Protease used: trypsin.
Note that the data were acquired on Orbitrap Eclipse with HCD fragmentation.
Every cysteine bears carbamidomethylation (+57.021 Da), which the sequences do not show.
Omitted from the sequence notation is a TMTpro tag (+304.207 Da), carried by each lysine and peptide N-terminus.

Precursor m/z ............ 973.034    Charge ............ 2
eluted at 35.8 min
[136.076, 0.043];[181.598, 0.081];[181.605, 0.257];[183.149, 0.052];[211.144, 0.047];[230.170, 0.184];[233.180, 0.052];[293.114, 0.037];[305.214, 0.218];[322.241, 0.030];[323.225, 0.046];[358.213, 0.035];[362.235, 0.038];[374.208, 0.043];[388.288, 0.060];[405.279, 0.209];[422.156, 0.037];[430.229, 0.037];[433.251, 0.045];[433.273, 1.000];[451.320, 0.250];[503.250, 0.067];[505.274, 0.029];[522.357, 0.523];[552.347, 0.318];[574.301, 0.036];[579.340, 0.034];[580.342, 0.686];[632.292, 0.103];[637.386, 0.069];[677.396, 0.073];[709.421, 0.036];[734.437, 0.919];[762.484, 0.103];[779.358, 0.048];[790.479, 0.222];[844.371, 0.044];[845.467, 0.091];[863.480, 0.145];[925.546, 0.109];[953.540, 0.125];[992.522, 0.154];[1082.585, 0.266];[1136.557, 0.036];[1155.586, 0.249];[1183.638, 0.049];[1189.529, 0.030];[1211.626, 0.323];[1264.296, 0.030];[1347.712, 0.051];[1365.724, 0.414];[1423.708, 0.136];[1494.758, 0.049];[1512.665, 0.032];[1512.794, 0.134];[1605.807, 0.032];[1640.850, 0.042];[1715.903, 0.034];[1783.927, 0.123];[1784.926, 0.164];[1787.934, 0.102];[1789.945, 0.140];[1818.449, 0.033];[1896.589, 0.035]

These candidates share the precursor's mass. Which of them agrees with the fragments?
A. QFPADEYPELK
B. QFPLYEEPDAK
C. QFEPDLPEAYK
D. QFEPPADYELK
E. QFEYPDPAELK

Which one? B, QFPLYEEPDAK.

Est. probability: 0.99
Identified fragments: 433.273 (b1), 734.437 (y4), 580.342 (b2), 522.357 (y2), 1365.724 (y9), 1211.626 (b7), 552.347 (a2), 1082.585 (b6), 451.320 (y1), 1155.586 (y7), 790.479 (b4), 305.214 (intact tag), 405.279 (a1), 992.522 (y6), 863.480 (y5), 1423.708 (b9), 1512.794 (y10), 953.540 (b5), 925.546 (a5), 762.484 (a4), 632.292 (internal PLYEE), 845.467 (y5-H2O), 677.396 (b3), 637.386 (y3), 503.250 (internal PLYE), 183.149 (internal PL-CO), 1347.712 (y9-H2O), 1494.758 (b10), 1183.638 (a7), 211.144 (internal PL), 374.208 (internal PLY), 136.076 (imm Y), 422.156 (internal YEE), 293.114 (internal YE), 358.213 (internal FPL)